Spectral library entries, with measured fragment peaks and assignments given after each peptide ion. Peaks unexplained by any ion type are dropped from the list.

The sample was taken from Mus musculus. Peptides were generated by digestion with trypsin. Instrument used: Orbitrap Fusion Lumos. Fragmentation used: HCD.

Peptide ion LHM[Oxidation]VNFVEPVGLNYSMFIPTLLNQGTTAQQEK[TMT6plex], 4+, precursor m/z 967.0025
120.081 27 imm(F)
136.075 18 imm(Y)
169.133 25 internal PV-CO
181.097 30 internal PT-H2O
197.128 17 internal PV
199.107 21 internal PT
230.170 35 tag ion
251.150 31 b2+
254.150 29 internal PVG
294.181 40 internal IPT-H2O
312.192 35 internal IPT
376.276 96 y1+
398.186 29 b3+
425.276 19 internal IPTL
481.277 17 internal PVGLN
505.318 88 y2+
611.297 21 b5+
616.349 25 y3-NH3+
633.377 100 y3+
667.376 30 internal PTLLNQ
743.424 18 y4-H2O+
744.410 34 y4-NH3+
758.365 37 b6+
761.435 77 y4+
832.474 90 y5+
857.434 43 b7+
922.477 27 b8-CH4SO+
933.520 54 y6+
986.476 85 b8+
1034.567 29 y7+
1091.589 93 y8+
1182.596 19 b10+
1202.627 16 y9-NH3+
1219.647 30 y9+
1239.620 19 b11+
1333.690 41 y10+
Estimated confidence: 99%

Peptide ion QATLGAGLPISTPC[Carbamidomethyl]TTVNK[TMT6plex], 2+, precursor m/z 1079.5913
183.149 14 internal LP-CO
200.103 12 b2+
211.144 8 internal LP
230.170 36 tag ion
258.091 7 internal PC[Carbamidomethyl]
268.166 10 internal GLP
283.140 24 b3-H2O+
284.124 7 b3-NH3+
298.176 7 internal PIS
299.172 8 internal LGAG
301.151 10 b3+
376.276 23 y1+
396.225 8 b4-H2O+
397.208 8 b4-NH3+
453.246 11 b5-H2O+
454.230 22 b5-NH3+
490.319 38 y2+
525.266 7 b6-NH3+
581.305 17 b7-H2O+
589.388 18 y3+
690.435 17 y4+
694.388 10 b8-H2O+
791.483 13 y5+
951.513 8 y6+
1031.548 8 y7-NH3+
1048.566 100 y7+
1149.614 15 y8+
1236.646 27 y9+
1237.649 28 y9+ 13C
1429.769 10 y11-NH3+
1446.782 50 y11+
1447.786 87 y11+ 13C
Estimated confidence: 99%

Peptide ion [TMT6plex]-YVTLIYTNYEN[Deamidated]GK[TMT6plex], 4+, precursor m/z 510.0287
136.076 100 imm(Y)
216.098 11 internal TN
230.170 33 tag ion
237.123 7 internal YT-CO
247.108 11 internal YT-H2O
249.160 7 internal IY-CO
265.118 10 internal YT
277.155 6 internal IY
361.151 7 internal YTN-H2O
365.238 9 a1+
376.276 44 y1+
379.161 6 internal YTN
393.234 31 b1+
433.297 89 y2+
464.307 6 a2+
492.302 36 b2+
530.314 10 y3-H2O+
548.324 89 y3+
565.354 6 a3+
575.339 38 b3-H2O+
593.349 71 b3+
659.356 14 y4-H2O+
677.367 30 y4+
678.439 11 a4+
688.423 19 b4-H2O+
706.434 81 b4+
819.517 40 b5+
840.429 7 y5+
Estimated confidence: 99%

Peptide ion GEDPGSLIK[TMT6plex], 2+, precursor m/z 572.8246
155.082 16 internal PG
159.077 8 a2+
185.092 6 internal DP-CO
187.071 14 b2+
213.087 5 internal DP
224.103 11 internal PGS-H2O
230.170 16 tag ion
242.114 22 internal PGS
270.109 5 internal DPG
302.098 8 b3+
355.198 13 internal PGSL
357.141 4 internal DPGS
376.276 95 y1+
413.274 7 y6-H2O++
422.279 15 y6++
438.162 3 b5-H2O+
489.360 100 y2+
602.444 43 y3+
656.289 3 b7+
671.466 3 y4-H2O+
689.476 42 y4+
728.487 6 y5-H2O+
746.497 65 y5+
843.550 27 y6+
Estimated confidence: 99%

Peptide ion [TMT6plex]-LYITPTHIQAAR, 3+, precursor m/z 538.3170
136.075 7 imm(Y)
158.092 7 y1-NH3+
175.119 21 y1+
230.170 27 tag ion
315.259 7 a1+
317.193 9 y3+
343.254 33 b1+
348.201 17 y6++
427.241 7 y4-H2O+
428.225 7 y4-NH3+
445.251 46 y4+
478.322 10 a2+
506.317 100 b2+
558.335 74 y5+
591.406 12 a3+
619.401 70 b3+
695.394 33 y6+
702.438 19 b4-H2O+
720.449 60 b4+
796.441 23 y7+
890.554 9 a6+
893.494 41 y8+
900.538 20 b6-H2O+
918.549 26 b6+
994.542 8 y9+
Estimated confidence: 99%

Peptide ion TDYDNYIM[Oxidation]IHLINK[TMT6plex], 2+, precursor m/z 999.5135
136.076 35 imm(Y)
230.170 87 tag ion
376.276 100 y1+
393.141 19 internal YDN
490.319 47 y2+
603.403 65 y3+
716.487 52 y4+
772.280 19 b6+
853.545 45 y5+
966.630 23 y6+
1049.667 29 y7-CH4SO+
1162.750 14 y8-CH4SO+
Estimated confidence: 99%